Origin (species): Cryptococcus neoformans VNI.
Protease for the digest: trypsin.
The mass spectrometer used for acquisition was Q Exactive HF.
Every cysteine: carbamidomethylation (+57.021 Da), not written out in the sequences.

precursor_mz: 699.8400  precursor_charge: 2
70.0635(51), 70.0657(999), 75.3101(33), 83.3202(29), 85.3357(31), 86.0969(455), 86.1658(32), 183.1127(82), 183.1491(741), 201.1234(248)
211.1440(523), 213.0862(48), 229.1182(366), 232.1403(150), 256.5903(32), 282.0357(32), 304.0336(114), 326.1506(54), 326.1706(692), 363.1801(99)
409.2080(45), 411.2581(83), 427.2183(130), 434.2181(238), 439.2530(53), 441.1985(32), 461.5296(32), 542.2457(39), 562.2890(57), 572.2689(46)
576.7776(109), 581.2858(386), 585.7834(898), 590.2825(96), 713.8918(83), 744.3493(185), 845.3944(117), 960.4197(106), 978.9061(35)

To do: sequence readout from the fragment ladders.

The precursor sits at m/z 699.8400 with charge 2+, so the neutral mass is 1397.665 Da.

y ladder, starting at 19.018 for water plus a proton, read from the C-terminus:
y2 232.1403: +213.1225 = maybe G + R, or N + V; order not shown
y3 363.1801: +131.0398 = M
y4 434.2181: +71.0380 = A
y5 581.2858: +147.0677 = F
y6 744.3493: +163.0635 = Y
y7 845.3944: +101.0451 = T
y8 960.4197: +115.0253 = D
The whole peptide (MH+) lies 438.25 above the last y ion, matching residues left unassigned

b ladder from the N-terminus, baseline proton = 1.007:
b2 229.1182: +228.1109 = maybe D + L/I, or E + V, or M + P; order not shown
b3 326.1706: +97.0524 = P
b4 439.2530: +113.0824 = L/I

Result: [gap 228.1109]PLDTYFAM[gap 213.1225], incomplete where a mass is shown. Any L could be I.

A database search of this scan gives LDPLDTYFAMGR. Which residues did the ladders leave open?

Gap 228.1109 -> LD (228.111)
Gap 213.1225 -> GR (213.123)
Its calculated mass is 1397.665 Da, and the precursor gives 1397.665.

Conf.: near certain, 99%
Peak labels: 232.1403 [y2+], 363.1801 [y3+], 434.2181 [y4+], 581.2858 [y5+], 744.3493 [y6+], 845.3944 [y7+], 960.4197 [y8+], 585.7834 [y10++], 229.1182 [b2+], 326.1706 [b3+], 439.2530 [b4+], 576.7776 [y10-H2O++], 201.1234 [a2+], 411.2581 [a4+], 183.1491 [internal PL-CO], 211.1440 [internal PL], 213.0862 [internal DP], 427.2183 [internal PLDT], 441.1985 [internal DPLD], 590.2825 [internal PLDTY], 70.0657 [immonium P], 86.0969 [immonium L/I]